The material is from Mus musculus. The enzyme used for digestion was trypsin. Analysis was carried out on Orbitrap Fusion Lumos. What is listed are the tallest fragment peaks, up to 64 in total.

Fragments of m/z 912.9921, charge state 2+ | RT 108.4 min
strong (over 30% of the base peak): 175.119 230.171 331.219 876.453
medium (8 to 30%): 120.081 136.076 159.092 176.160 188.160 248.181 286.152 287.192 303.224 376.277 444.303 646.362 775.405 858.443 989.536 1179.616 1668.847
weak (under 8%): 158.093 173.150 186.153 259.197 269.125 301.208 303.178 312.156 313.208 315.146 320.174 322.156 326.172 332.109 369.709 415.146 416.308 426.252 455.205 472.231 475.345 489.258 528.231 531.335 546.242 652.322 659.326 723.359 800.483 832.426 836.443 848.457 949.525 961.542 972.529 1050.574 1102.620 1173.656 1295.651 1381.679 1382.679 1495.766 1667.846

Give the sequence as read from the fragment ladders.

Precursor m/z 912.9921, charge 2+, neutral mass 1823.970 Da.

The y ions, taken from the C-terminus, build up from water plus a proton (19.018):
y1 175.119: +156.101 = R
y2 303.178: +128.059 = Q
y3 489.258: +186.080 = W
y4 652.322: +163.064 = Y
y5 723.359: +71.037 = A
y6 836.443: +113.084 = L/I
y7 949.525: +113.082 = L/I
y8 1050.574: +101.049 = T
y9 1179.616: +129.042 = E
y11 1381.679: +202.063 = maybe A + M, or D + S; order not shown
Spacing between the final y ion and MH+: 443.30 = maybe L/I + T, after taking off the terminal +229.16; order not shown

From a start of one proton (1.007), the b ions read from the N-terminal end:
b1 331.219: +330.212 = T with the terminal +229.16
b2 444.303: +113.084 = L/I
b3 531.335: +87.032 = S
b4 646.362: +115.027 = D
b5 775.405: +129.043 = E
b6 876.453: +101.048 = T
b7 989.536: +113.083 = L/I
b8 1102.620: +113.084 = L/I
b9 1173.656: +71.036 = A

Answer: the peptide is [TMT6plex]-TISDETLIAYWQR, with calculated mass 1823.962 Da. The masses do not tell L from I, so that choice is not read from the ladders.

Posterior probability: 0.99
Peak identities: tag ion = 230.17, y1 = 175.12, b1 = 331.22, b6 = 876.45, b4 = 646.36, imm. W = 159.09, imm. Y = 136.08, b7 = 989.54, a1 = 303.22, b6-H2O = 858.44, b5 = 775.41, y9 = 1179.62, y2-NH3 = 286.15, b2 = 444.30, y5 = 723.36, a2 = 416.31, y1-NH3 = 158.09, y2 = 303.18, b8 = 1102.62, y11 iso1 = 1382.68, y8 = 1050.57, y3 = 489.26, b9 = 1173.66, y3-NH3 = 472.23, y4 = 652.32, b3 = 531.34, a7 = 961.54, y11 = 1381.68, y7 = 949.53, internal-WQ = 315.15, y6 = 836.44, internal-SDE = 332.11, a6 = 848.46